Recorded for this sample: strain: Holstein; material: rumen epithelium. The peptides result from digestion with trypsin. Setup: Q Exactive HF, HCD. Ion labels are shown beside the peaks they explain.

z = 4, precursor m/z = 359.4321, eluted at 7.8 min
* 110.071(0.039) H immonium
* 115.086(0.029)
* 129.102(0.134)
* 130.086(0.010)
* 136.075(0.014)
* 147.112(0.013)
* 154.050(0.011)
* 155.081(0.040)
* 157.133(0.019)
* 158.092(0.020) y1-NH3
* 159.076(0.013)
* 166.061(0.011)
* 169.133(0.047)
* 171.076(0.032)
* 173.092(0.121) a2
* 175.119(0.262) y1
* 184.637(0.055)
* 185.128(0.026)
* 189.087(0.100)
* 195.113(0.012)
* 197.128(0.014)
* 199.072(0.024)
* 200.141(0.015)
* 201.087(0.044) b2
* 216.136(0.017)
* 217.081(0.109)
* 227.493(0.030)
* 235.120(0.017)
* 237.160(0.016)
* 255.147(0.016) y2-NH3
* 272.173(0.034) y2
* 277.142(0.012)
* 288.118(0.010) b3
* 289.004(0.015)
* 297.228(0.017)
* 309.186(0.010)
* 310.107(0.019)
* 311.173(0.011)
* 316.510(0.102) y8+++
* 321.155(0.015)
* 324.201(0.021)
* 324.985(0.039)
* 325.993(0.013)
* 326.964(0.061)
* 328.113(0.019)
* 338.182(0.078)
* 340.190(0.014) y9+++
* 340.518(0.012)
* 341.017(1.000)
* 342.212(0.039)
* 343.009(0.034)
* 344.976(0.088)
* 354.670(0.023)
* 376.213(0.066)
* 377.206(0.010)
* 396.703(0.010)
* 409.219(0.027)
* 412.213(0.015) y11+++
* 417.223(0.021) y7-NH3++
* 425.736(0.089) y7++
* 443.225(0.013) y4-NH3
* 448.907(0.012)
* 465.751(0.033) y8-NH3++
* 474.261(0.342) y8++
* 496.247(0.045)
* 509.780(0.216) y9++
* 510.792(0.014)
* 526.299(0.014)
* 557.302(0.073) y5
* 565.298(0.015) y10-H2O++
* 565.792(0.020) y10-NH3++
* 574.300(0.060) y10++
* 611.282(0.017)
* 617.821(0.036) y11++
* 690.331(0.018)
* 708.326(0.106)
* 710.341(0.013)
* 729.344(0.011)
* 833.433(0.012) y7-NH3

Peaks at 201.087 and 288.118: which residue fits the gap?
Gap 87.031: serine (S), residue mass 87.032.

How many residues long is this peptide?
Residues: 13.

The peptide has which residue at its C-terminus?
It is arginine (R).

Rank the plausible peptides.
* AESEAPHRPTSPR, 99%

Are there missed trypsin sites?
Count: 0.

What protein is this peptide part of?
SH3 domain binding protein 1 (SH3BP1, E1BH11), residues 526 to 538.